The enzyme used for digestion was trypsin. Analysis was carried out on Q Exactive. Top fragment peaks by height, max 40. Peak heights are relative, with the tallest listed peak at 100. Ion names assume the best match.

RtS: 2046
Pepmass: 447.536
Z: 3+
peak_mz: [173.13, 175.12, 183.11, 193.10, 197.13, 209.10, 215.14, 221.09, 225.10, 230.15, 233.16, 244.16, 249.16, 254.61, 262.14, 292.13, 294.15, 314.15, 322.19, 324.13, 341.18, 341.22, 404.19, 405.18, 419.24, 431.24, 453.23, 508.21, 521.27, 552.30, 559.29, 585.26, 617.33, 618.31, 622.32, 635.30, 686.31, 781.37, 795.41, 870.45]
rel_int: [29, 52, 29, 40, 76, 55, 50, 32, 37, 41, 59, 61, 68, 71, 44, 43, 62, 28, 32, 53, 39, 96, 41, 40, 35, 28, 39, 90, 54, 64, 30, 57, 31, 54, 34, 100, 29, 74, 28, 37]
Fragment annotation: 294.15 is y2; 585.26 is y4; 686.31 is y5; 508.21 is b5; 254.61 is b5²⁺; 230.15 is y2-CH4SO; 404.19 is y3-H2O; 405.18 is y3-NH3; 521.27 is y4-CH4SO; 622.32 is y5-CH4SO
Likeliest peptide: PSHADFTYQM[+15.9949]K - moderate
Observed mass: 1339.586 Da